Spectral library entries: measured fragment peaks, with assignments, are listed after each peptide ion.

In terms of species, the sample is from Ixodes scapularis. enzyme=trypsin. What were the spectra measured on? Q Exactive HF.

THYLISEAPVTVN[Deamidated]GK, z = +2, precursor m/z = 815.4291
100.113; 3
101.072; 3
110.072; 12 "imm. H"
122.071; 3
129.102; 15 "y1-H2O"
130.087; 3 "y1-NH3"
136.076; 12 "imm. Y"
147.113; 8 "y1"
166.062; 5
167.093; 14
169.134; 8 "PV-CO internal"
175.119; 6
186.124; 3 "y2-H2O"
195.088; 38
197.129; 7 "PV internal"
201.124; 7 "IS internal"
204.077; 3
204.134; 26 "y2"
210.026; 2
211.120; 7 "a2"
214.986; 10
221.104; 6 "b2-H2O"
222.087; 13
239.114; 100 "b2"
249.159; 2
270.112; 3
273.133; 2
277.158; 2
280.167; 12 "PVT-H2O internal"
283.138; 2
288.119; 6 "SEA internal"
298.178; 8 "PVT internal"
302.120; 3
302.132; 3 "y3-NH3"
319.161; 44 "y3"
340.144; 3
355.069; 3
384.166; 9 "b3-H2O"
396.204; 4
400.218; 3 "y4-H2O"
402.177; 98 "b3"
418.229; 12 "y4"
442.206; 11
455.248; 4
487.266; 7 "a4"
512.274; 8 "PVTVN[Deamidated] internal"
515.262; 20 "b4"
519.278; 18 "y5"
577.319; 2
601.246; 3
628.345; 10 "b5"
661.305; 2
697.385; 10 "y7-H2O"
715.398; 27 "y7"
755.414; 8
786.441; 3 "y8"
897.458; 3
915.454; 10 "b8"
984.508; 3 "y10-H2O"
1002.516; 4 "y10"
1003.492; 3
1116.592; 4
1134.559; 5
1290.651; 3
Confidence: 0.99